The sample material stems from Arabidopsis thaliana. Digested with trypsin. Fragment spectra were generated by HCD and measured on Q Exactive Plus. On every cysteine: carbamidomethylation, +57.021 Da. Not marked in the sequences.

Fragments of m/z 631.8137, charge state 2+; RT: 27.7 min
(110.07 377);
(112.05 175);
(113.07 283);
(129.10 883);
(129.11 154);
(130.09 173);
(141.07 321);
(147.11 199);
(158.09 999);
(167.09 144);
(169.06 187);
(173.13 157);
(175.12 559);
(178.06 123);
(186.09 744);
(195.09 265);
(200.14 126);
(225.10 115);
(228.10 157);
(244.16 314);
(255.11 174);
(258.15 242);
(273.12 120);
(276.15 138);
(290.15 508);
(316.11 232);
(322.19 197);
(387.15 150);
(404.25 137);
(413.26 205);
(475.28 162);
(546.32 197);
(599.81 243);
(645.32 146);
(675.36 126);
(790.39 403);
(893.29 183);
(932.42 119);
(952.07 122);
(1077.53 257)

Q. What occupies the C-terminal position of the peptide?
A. Lysine, symbol K.

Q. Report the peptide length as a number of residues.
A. 12 amino acid residues.

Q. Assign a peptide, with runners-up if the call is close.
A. NASSIDEAAKEK
How sure: 0.99

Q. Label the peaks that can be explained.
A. [(147.11, "y1 +K"), (276.15, "y2 +E"), (404.25, "y3 +K"), (475.28, "y4 +A"), (546.32, "y5 +A"), (675.36, "y6 +E"), (790.39, "y7 +D"), (1077.53, "y10 +SSI"), (186.09, "b2 +NA"), (273.12, "b3 +S"), (129.10, "y1-18"), (130.09, "y1-17"), (258.15, "y2-18"), (169.06, "b2-17"), (255.11, "b3-18"), (158.09, "a2"), (200.14, "int AK"), (316.11, "int DEA"), (387.15, "int DEAA")]